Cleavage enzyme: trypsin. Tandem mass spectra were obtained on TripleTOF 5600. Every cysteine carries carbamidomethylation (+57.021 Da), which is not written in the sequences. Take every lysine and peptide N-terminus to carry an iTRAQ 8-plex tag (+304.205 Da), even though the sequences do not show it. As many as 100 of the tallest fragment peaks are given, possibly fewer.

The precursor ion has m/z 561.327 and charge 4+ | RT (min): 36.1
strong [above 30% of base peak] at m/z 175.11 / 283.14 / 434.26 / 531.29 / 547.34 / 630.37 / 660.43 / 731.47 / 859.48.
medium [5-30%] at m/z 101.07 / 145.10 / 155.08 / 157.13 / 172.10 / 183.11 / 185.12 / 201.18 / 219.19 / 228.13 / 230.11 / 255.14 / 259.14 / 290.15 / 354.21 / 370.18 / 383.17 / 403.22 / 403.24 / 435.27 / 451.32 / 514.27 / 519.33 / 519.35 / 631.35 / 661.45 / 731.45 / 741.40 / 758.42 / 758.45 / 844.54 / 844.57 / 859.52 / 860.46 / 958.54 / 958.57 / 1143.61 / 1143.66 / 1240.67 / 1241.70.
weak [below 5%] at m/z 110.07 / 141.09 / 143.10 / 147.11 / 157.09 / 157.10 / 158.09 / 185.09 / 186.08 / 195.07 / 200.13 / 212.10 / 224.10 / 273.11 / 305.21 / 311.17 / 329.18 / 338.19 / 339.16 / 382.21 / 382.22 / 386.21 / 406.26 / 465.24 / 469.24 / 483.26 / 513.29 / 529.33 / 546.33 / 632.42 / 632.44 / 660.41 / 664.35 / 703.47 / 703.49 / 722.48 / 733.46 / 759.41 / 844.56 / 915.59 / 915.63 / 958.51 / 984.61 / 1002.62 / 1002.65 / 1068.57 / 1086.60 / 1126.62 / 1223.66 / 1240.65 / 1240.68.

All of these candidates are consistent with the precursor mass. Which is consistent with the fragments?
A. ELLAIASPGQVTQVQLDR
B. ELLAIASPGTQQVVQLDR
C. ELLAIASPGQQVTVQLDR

Answer: A

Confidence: 99%
What each peak is: {"y2-NH3": 273.11, "y2": 290.15, "SPGQ internal": 370.18, "y3-NH3": 386.21, "y3": 403.24, "a1": 406.26, "b1": 434.26, "PGQVT internal": 483.26, "y4-NH3": 514.27, "a2": 519.35, "b2-H2O": 529.33, "y4": 531.29, "b2": 547.34, "y5": 630.37, "a3": 632.42, "b3": 660.43, "y12++": 664.35, "a4": 703.47, "b4": 731.47, "y6-NH3": 741.40, "y6": 758.42, "b5": 844.54, "y7": 859.48, "b6": 915.59, "y8": 958.54, "b7-H2O": 984.61, "b7": 1002.62, "y9-H2O": 1068.57, "y9": 1086.60, "y10": 1143.61, "y11-NH3": 1223.66, "y11": 1240.67}